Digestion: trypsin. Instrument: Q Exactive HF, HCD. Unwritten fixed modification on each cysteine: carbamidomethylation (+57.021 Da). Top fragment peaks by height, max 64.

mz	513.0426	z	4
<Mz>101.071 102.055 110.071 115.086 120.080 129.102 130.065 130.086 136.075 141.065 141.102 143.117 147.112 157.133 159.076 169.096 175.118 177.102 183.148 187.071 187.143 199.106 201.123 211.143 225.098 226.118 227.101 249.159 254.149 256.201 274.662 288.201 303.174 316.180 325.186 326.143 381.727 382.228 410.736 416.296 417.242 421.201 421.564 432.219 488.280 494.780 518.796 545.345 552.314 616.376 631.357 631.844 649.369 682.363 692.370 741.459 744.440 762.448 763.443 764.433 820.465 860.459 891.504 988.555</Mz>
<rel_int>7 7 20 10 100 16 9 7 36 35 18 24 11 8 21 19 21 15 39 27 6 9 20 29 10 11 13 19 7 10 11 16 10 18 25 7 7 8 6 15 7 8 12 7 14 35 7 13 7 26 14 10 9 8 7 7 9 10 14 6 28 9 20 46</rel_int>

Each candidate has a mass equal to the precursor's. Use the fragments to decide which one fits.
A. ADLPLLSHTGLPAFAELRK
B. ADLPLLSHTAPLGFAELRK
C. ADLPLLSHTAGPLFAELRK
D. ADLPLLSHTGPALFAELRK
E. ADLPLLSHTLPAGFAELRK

Pick E, ADLPLLSHTLPAGFAELRK. Matched b and y ions stand at 7 for A, 9 for B, 7 for C, 7 for D and 11 for E.

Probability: 99%
Matched peaks: y1+ at 147.11, y3+ at 416.30, y5+ at 616.38, y6+ at 763.44, y6++ at 382.23, y7+ at 820.47, y7++ at 410.74, y8+ at 891.50, y9+ at 988.56, y9++ at 494.78, b2+ at 187.07, y1-H2O+ at 129.10, y1-NH3+ at 130.09, a2+ at 159.08, PAG internal at 226.12, SHT internal at 326.14, PLLSHT internal at 649.37, Imm-E at 102.06, Imm-H at 110.07, Imm-F at 120.08